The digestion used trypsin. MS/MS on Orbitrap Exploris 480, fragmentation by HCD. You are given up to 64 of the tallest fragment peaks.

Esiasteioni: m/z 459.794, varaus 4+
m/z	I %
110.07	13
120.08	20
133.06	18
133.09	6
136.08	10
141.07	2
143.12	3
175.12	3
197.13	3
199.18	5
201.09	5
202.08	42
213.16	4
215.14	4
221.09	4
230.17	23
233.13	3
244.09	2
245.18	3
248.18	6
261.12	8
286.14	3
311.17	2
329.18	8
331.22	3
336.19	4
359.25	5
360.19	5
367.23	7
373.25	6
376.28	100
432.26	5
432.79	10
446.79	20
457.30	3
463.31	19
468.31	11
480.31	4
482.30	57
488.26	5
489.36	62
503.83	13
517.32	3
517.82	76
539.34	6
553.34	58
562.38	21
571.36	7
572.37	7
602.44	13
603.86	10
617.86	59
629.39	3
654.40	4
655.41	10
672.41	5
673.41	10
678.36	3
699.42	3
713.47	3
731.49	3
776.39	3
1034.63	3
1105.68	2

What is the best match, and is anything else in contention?
1. (tmt)-K(tmt)ASFAAAELLK(tmt) - high, 99%

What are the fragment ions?
y1 (376.28), b6^2 (517.82), y2 (489.36), b8^2 (617.86), b7^2 (553.34), b5^2 (482.30), intact tag (230.17), imm(F) (120.08), b4^2 (446.79), y3 (602.44), b3^2 (373.25), y1-NH3 (359.25), internal AE (201.09), y4 (731.49), y2^2 (245.18), b6 (1034.63), y4-H2O (713.47), b7 (1105.68)

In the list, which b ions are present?
b3, b4, b5, b6, b7 and b8.

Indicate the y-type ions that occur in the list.
y1, y2, y3 and y4.